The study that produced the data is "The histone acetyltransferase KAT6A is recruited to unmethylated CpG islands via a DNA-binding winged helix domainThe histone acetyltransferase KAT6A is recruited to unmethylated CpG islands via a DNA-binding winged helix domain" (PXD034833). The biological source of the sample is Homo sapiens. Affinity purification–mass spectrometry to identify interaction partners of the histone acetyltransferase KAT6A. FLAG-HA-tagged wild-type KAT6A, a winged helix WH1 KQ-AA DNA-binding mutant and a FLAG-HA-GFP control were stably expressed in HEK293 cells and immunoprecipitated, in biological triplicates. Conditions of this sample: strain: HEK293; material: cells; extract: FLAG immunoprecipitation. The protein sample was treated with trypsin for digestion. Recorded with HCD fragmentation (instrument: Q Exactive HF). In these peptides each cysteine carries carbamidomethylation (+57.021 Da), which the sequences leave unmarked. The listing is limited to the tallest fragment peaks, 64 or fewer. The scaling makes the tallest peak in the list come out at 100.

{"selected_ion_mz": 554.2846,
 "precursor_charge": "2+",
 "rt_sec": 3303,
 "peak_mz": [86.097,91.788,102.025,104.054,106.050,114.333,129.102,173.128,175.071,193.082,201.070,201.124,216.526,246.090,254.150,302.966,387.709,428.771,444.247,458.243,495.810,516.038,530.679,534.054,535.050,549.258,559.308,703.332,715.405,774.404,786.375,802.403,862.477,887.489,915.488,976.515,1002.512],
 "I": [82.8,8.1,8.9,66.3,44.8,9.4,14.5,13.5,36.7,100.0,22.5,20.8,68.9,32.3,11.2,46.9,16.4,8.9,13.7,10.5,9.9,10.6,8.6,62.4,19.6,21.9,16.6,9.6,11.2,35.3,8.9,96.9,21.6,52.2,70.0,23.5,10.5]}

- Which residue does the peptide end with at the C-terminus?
  Residue: serine (S).

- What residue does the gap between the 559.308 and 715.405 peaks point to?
  The separation is 156.097, consistent with arginine (R) at residue mass 156.101.

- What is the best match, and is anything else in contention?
  MNFRPGVLSS (confidence 99%)

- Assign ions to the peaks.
  y1+: 106.050
y2+: 193.082
y6+: 559.308
y7+: 715.405
y8+: 862.477
y9+: 976.515
b2+: 246.090
b4+: 549.258
b6+: 703.332
b7+: 802.403
b8+: 915.488
b8++: 458.243
b9+: 1002.512
y2-H2O+: 175.071
y5-H2O+: 444.247
a7+: 774.404
a8+: 887.489
internal LS-CO: 173.128
internal LS: 201.124
internal PGV: 254.150
imm L/I: 86.097
imm M: 104.054

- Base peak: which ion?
  m/z 193.082 is labelled y2+, which refers to the last 2 residues (SS), charge 1+.

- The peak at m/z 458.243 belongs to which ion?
  The ion b8++ accounts for m/z 458.243: the first 8 residues (MNFRPGVL), charge 2+.